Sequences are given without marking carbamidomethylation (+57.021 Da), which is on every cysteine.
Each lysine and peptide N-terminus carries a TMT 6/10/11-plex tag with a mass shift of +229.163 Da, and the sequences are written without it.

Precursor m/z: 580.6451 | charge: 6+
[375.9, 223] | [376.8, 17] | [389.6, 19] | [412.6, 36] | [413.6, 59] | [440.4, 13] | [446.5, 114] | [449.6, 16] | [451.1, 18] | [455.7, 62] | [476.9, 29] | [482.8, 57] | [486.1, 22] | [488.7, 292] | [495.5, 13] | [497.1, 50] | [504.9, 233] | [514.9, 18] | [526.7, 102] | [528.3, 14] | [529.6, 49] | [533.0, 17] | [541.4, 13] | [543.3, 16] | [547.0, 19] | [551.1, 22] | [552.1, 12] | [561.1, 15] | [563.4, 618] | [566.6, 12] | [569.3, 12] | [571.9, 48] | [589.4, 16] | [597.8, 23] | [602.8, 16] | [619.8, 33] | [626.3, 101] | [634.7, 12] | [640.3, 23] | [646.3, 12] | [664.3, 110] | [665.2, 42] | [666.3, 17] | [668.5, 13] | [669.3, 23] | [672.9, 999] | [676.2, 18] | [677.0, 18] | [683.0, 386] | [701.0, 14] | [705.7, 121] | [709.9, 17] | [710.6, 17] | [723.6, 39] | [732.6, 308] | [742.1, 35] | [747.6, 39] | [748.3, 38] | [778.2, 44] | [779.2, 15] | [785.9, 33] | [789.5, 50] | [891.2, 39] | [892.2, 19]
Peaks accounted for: {"563.4": "y8++", "626.3": "b9++", "664.3": "b4", "665.2": "b4 isotope", "672.9": "y16+++", "683.0": "b10++", "705.7": "y17+++", "732.6": "b11++"}
Putative peptide: YASICQQNGIVPIVEPEILPDGDHDLK
Estimated probability: 0.99
Chemical formula: C149[13C]8H250N36[15N]2O48S; Calculated monoisotopic mass: 3477.8220 Da; Error: +1.4 ppm; Backbone bonds with an ion: 5 of 26; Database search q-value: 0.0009; Order taken from the database: Y1-I4, C5-G9, P12-L19, P20-K27

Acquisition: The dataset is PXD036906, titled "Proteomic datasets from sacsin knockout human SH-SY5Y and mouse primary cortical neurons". The sample was prepared from Mus musculus. Peptides were generated by digestion with trypsin. Tandem mass spectra were obtained by CID. Fragments were measured at unit resolution, so match them within 0.5 m/z.